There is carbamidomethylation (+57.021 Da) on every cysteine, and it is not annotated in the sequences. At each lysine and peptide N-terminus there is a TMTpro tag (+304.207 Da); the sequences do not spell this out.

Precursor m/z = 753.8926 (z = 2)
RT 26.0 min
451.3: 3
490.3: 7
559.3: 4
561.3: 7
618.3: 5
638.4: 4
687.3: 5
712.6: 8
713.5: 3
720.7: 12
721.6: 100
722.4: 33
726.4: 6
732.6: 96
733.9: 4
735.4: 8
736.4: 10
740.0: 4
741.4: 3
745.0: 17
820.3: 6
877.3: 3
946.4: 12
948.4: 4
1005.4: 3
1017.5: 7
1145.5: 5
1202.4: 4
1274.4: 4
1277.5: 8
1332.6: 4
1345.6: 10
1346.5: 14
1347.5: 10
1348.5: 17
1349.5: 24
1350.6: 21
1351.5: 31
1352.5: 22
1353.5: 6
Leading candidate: GGAAGMAGAGAGAGAR (90%)
PTMs: only the fixed ones | Elemental formula: C54[13C]7H104N20[15N]2O20S | Theoretical neutral mass: 1505.7693 Da | Precursor error: +0.9 ppm | Share of listed intensity explained: 16% | From protein: Mitochondrial carrier homolog 1 (MTCH1, Q9NZJ7) | Location: 14-29 | Taxon: Homo sapiens | Observed mass: 1505.771 Da | Order taken from the database: G2-A3, M6-A7, A11-A15
Assignments:
451.3: 3 "?"
490.3: 7 "b3"
559.3: 4 "y7"
561.3: 7 "b4"
618.3: 5 "b5"
638.4: 4 "?"
687.3: 5 "y9"
712.6: 8 "?"
713.5: 3 "?"
720.7: 12 "?"
721.6: 100 "?"
722.4: 33 "?"
726.4: 6 "?"
732.6: 96 "?"
733.9: 4 "?"
735.4: 8 "?"
736.4: 10 "?"
740.0: 4 "?"
741.4: 3 "y10-17"
745.0: 17 "p-18^2"
820.3: 6 "b7"
877.3: 3 "b8"
946.4: 12 "y12"
948.4: 4 "b9"
1005.4: 3 "b10"
1017.5: 7 "y13"
1145.5: 5 "y15"
1202.4: 4 "?"
1274.4: 4 "?"
1277.5: 8 "?"
1332.6: 4 "b15"
1345.6: 10 "?"
1346.5: 14 "?"
1347.5: 10 "?"
1348.5: 17 "?"
1349.5: 24 "?"
1350.6: 21 "?"
1351.5: 31 "?"
1352.5: 22 "?"
1353.5: 6 "?"

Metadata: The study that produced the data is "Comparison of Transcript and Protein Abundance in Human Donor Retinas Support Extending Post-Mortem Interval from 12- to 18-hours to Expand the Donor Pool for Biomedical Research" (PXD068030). Organism(s): Homo sapiens. Sample conditions: material: retina (macular punch inferior to fovea); mixed in multiplex: post-mortem interval 12 h and 18 h, 7 donors; fraction: high pH fraction 20% acetonitrile. Proteolysis was carried out with trypsin. Acquisition details: instrument Orbitrap Eclipse, fragmentation CID. Expect fragment mass errors of up to 0.5 m/z.